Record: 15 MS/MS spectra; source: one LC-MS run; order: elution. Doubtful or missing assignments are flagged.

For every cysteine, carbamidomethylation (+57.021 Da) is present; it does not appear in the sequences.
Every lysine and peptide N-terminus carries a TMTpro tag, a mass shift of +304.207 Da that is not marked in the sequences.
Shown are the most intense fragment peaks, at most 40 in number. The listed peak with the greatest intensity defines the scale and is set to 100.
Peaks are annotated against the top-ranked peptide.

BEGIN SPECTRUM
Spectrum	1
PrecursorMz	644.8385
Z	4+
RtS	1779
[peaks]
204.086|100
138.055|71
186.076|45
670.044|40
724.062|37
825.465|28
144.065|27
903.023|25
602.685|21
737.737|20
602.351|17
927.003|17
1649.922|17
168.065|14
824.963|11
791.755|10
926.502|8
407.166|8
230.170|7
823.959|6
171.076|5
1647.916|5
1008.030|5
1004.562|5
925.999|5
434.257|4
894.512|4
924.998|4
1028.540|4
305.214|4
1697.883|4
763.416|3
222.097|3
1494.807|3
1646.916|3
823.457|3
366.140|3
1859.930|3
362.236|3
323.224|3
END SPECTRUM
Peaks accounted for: none
Peptide call: unassigned

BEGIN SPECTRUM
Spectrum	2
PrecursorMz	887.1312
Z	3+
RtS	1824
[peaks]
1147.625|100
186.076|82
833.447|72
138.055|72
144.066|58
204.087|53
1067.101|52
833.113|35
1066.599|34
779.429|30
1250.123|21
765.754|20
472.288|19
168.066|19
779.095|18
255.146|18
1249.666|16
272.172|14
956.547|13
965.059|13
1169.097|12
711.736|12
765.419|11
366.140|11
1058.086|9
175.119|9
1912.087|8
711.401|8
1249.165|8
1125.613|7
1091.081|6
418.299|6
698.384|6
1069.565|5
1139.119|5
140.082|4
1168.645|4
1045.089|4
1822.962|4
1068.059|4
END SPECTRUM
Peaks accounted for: none
Peptide call: unknown

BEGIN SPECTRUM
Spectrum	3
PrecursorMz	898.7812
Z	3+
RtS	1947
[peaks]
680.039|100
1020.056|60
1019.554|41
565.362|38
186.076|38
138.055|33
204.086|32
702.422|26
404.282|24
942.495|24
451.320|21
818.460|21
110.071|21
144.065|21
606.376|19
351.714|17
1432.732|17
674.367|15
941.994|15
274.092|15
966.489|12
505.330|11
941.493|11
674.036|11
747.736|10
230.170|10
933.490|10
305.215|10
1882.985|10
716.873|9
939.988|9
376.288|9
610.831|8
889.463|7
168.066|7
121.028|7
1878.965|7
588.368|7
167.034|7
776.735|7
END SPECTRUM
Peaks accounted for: 451.320 y1; 565.362 y2; 702.422 y3; 351.714 y3++; 610.831 y8++; 1432.732 y10; 716.873 y10++; 404.282 b1; 505.330 b2; 606.376 b3; 818.460 b5; 588.368 b3-H2O; 376.288 a1; 138.055 HexNAc fragment oxonium; 144.065 HexNAc fragment oxonium; 168.066 HexNAc-2H2O oxonium; 186.076 HexNAc-H2O oxonium; 204.086 HexNAc oxonium; 274.092 NeuAc-H2O oxonium; 680.039 Y0+++; 747.736 Y1+++; 1019.554 Y0++; 110.071 imm. H; 305.215 cleaved tag; 1020.056 Y0++ M+1
Peptide call: VTTPDTSTTQHNK + O-linked sugar of composition HexNAc1Hex1NeuAc1 (+656.228 Da) (site open) [0.90]

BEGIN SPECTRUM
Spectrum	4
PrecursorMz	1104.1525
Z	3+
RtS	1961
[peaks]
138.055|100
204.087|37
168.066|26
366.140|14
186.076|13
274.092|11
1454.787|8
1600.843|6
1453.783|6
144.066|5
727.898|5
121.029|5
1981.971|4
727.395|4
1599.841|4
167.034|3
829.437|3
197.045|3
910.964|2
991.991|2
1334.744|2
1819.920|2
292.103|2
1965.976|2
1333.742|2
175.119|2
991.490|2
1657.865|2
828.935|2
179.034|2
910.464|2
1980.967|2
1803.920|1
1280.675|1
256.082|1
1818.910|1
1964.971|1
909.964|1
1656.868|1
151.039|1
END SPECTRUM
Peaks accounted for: none
Peptide call: unassigned

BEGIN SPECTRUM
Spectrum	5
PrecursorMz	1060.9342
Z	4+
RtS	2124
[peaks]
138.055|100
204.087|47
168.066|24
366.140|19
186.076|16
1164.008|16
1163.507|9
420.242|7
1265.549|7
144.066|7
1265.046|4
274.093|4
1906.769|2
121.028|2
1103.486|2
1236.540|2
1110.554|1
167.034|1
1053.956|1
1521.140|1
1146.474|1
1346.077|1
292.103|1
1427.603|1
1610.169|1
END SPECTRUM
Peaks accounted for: none
Peptide call: unidentified

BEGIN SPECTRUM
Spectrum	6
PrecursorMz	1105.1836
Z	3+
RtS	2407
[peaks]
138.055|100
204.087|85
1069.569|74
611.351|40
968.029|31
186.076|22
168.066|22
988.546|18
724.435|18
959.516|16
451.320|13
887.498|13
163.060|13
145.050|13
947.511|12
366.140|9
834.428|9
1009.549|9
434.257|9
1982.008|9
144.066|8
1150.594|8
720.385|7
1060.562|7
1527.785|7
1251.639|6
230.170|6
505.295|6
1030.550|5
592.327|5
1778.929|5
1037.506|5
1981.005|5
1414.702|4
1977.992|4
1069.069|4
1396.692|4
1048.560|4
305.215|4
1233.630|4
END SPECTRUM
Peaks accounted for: 451.320 y1; 611.351 y2; 724.435 y3; 887.498 y4; 988.546 y5; 434.257 b1; 505.295 b2; 592.327 b3; 720.385 b4; 834.428 b5; 947.511 b6; 1048.560 b7; 1030.550 b7-H2O; 138.055 HexNAc fragment oxonium; 144.066 HexNAc fragment oxonium; 168.066 HexNAc-2H2O oxonium; 186.076 HexNAc-H2O oxonium; 204.087 HexNAc oxonium; 366.140 HexHexNAc oxonium; 968.029 Y0++; 1069.569 Y1++; 305.215 cleaved tag
Peptide call: EASQN[Glycan:HexNAc2Hex6]ITYICK [0.90]

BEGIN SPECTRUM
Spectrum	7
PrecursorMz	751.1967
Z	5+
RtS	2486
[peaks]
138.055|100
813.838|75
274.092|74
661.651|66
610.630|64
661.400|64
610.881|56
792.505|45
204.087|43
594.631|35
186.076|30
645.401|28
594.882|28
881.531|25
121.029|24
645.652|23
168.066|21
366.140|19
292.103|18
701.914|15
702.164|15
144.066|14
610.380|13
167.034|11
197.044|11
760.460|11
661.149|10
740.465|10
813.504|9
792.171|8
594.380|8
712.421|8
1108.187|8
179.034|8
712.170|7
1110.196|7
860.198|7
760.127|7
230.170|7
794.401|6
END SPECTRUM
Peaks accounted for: none
Peptide call: unidentified

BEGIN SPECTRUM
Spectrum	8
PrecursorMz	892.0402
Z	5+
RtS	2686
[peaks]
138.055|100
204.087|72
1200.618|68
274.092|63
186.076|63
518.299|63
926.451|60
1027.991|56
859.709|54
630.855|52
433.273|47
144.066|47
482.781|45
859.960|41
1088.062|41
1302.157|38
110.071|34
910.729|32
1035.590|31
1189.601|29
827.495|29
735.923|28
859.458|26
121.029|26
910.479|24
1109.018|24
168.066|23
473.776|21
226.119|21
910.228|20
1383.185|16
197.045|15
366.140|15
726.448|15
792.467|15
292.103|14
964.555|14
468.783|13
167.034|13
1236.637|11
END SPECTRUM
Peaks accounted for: none
Peptide call: no confident match

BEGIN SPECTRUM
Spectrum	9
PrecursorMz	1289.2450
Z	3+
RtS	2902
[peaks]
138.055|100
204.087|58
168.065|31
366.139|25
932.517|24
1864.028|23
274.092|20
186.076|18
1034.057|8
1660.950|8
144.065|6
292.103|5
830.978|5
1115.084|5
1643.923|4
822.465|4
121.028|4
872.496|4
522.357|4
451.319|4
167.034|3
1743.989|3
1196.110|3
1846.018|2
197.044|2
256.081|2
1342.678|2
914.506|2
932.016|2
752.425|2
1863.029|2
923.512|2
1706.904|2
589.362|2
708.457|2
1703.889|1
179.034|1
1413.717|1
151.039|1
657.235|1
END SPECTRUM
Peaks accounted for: 451.319 y1; 522.357 y2; 708.457 y4; 589.362 b3; 752.425 b4; 138.055 HexNAc fragment oxonium; 144.065 HexNAc fragment oxonium; 168.065 HexNAc-2H2O oxonium; 186.076 HexNAc-H2O oxonium; 204.087 HexNAc oxonium; 274.092 NeuAc-H2O oxonium; 292.103 NeuAc oxonium; 366.139 HexHexNAc oxonium; 657.235 HexHexNAcNeuAc oxonium; 830.978 Y0++; 932.517 Y1++; 1034.057 Y2++; 1115.084 Y3++; 1196.110 Y4++; 1660.950 Y0; 1864.028 Y1
Peptide call: GINYN[Glycan:HexNAc4Hex5NeuAc2]SSVAK [0.90]

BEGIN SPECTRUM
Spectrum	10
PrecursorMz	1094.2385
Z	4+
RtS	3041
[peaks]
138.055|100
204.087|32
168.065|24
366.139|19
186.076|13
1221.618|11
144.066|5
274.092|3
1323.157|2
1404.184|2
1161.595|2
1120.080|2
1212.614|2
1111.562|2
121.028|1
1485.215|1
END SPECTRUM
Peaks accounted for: none
Peptide call: unassigned

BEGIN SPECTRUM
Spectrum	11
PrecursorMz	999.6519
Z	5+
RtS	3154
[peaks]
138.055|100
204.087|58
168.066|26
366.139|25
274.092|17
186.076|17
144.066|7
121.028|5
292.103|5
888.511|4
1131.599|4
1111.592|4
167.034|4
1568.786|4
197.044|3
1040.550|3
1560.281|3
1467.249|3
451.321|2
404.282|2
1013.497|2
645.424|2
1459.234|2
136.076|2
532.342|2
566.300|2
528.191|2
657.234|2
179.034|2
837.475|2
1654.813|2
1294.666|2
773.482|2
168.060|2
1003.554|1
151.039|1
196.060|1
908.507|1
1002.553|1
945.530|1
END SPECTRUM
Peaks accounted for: 451.321 y1; 837.475 y5; 908.507 y6; 404.282 b1; 532.342 b2; 645.424 b3; 773.482 b4; 888.511 b5; 945.530 b6; 1002.553 b7; 1131.599 b8; 1294.666 b9; 1654.813 b12; 138.055 HexNAc fragment oxonium; 144.066 HexNAc fragment oxonium; 168.066 HexNAc-2H2O oxonium; 186.076 HexNAc-H2O oxonium; 204.087 HexNAc oxonium; 366.139 HexHexNAc oxonium; 528.191 Hex2HexNAc oxonium; 1467.249 Y0++; 1568.786 Y1++; 136.076 imm. Y; 1003.554 b7 M+1
Peptide call: VQLQDGGEYTCVASNVAGTNNK, glycosylated (about 2061 Da of glycan, composition uncertain) [0.90]

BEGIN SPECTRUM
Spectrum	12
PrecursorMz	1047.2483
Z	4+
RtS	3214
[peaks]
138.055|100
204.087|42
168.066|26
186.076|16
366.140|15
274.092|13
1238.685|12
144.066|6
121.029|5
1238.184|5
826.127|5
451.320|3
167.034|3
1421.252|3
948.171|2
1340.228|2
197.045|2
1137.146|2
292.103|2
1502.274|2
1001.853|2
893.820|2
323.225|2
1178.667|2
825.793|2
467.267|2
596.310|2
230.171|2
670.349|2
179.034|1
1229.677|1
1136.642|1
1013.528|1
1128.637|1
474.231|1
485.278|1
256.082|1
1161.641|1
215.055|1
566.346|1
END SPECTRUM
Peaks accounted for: 451.320 y1; 566.346 y2; 485.278 y10+++; 138.055 HexNAc fragment oxonium; 144.066 HexNAc fragment oxonium; 168.066 HexNAc-2H2O oxonium; 186.076 HexNAc-H2O oxonium; 204.087 HexNAc oxonium; 274.092 NeuAc-H2O oxonium; 292.103 NeuAc oxonium; 366.140 HexHexNAc oxonium; 825.793 Y1+++; 1136.642 Y0++; 1238.184 Y1++; 826.127 Y1+++ M+1; 1137.146 Y0++ M+1; 1238.685 Y1++ M+1
Peptide call: GELN[Glycan:HexNAc4Hex5NeuAc1]TSIFSSRPIDK [0.90]

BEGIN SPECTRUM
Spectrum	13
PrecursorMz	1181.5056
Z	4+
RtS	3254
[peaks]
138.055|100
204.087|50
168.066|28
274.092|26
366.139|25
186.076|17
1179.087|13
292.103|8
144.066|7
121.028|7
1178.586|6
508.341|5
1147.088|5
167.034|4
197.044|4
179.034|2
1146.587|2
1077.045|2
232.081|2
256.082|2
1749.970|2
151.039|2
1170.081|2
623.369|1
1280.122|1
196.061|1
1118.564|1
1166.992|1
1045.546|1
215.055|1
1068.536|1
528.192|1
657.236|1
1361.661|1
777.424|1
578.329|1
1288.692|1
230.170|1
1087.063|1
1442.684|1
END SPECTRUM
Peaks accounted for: none
Peptide call: none found

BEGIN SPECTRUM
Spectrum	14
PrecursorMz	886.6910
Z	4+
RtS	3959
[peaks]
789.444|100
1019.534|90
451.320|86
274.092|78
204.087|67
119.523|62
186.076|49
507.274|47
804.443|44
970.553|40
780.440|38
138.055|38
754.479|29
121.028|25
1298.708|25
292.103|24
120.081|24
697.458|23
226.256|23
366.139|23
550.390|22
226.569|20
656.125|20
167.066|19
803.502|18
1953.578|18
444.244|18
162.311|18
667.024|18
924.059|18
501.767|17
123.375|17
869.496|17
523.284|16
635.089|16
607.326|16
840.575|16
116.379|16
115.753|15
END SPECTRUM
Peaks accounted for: 451.320 y1; 550.390 y2; 697.458 y3; 754.479 y4; 970.553 y6; 789.444 y12++; 507.274 b2; 804.443 b5; 1019.534 b7; 780.440 y12-H2O++; 138.055 HexNAc fragment oxonium; 186.076 HexNAc-H2O oxonium; 204.087 HexNAc oxonium; 274.092 NeuAc-H2O oxonium; 292.103 NeuAc oxonium; 366.139 HexHexNAc oxonium; 1298.708 Y0++; 444.244 internal-TIQT; 120.081 imm. F
Peptide call: SDPSLTNPPATIQTDGFVK with O-linked sugar of composition HexNAc1Hex1NeuAc2 (+947.323 Da) (unlocalised) [0.90]

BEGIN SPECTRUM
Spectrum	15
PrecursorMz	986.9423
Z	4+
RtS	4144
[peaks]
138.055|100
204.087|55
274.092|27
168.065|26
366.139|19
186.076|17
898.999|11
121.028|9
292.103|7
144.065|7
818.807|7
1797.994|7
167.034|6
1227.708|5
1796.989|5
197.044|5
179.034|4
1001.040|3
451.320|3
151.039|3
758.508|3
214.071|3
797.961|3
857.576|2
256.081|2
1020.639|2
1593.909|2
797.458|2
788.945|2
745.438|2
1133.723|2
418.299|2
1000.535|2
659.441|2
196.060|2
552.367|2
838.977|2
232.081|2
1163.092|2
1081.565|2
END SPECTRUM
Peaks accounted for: none
Peptide call: not identified

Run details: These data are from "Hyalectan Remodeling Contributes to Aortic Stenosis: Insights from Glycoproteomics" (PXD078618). The sample under study is from Homo sapiens. Glycoproteomic profiling of human aortic valve leaflets to study extracellular matrix and proteoglycan (hyalectan) remodeling in calcific aortic valve disease. Control valves from transplant donors were compared with noncalcified and calcified regions of diseased valves, multiplexed by TMTpro labelling with a pooled reference channel. The sample: material: aortic valve leaflet; extract: guanidine HCl extract, glycopeptide enriched (HILIC-Z); multiplexed groups: control valve, noncalcified and calcified regions of diseased valve, pooled reference. Protein cleavage by trypsin. Spectra were recorded on Orbitrap Ascend using HCD fragmentation.